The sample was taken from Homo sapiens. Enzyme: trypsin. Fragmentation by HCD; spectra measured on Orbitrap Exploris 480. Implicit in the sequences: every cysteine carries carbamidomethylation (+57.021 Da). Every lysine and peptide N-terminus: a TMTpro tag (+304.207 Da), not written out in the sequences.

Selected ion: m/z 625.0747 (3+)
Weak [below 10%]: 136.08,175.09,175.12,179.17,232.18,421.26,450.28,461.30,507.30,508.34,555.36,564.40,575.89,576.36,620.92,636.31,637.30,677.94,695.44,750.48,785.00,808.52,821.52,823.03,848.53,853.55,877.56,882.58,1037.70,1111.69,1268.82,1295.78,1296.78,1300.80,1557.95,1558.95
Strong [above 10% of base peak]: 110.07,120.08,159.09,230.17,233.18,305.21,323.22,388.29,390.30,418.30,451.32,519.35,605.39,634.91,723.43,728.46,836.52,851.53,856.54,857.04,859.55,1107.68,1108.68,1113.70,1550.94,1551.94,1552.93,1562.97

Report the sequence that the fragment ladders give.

The precursor at m/z 625.0747 with charge 3+ has a neutral mass of 1872.202 Da.

y series read C-terminus first; origin at water plus a proton (19.018):
y1 451.32: +432.30 = K(+304.21)
y2 508.34: +57.02 = G
y3 605.39: +97.05 = P
y4 1037.70: +432.31 = K(+304.21)
From the last y ion up to MH+: 835.51 = residues not identified by this step

b fragments, read from the N-terminus, starting with one proton (1.007):
b1 418.30: +417.29 = L/I with the terminal +304.21
b2 519.35: +101.05 = T
b3 576.36: +57.01 = G
b4 723.43: +147.07 = F
b5 836.52: +113.09 = L/I
b6 1268.82: +432.30 = K(+304.21)
MH+ - H2O - last b ion: 586.38 = residues not identified by this step

The peptide matched here is ITGFLKPGK; its mass is calculated as 1872.202 Da. The ladders do not distinguish L from I.

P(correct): 0.99
Annotated peaks: y1 at 451.32; y2 at 508.34; y3 at 605.39; y4 at 1037.70; y5(2+) at 575.89; y7(2+) at 677.94; y8(2+) at 728.46; b1 at 418.30; b2 at 519.35; b3 at 576.36; b4 at 723.43; b5 at 836.52; b6 at 1268.82; b6(2+) at 634.91; a1 at 390.30; a4 at 695.44; a5 at 808.52; int. GFLK at 750.48; immonium F at 120.08; intact tag at 305.21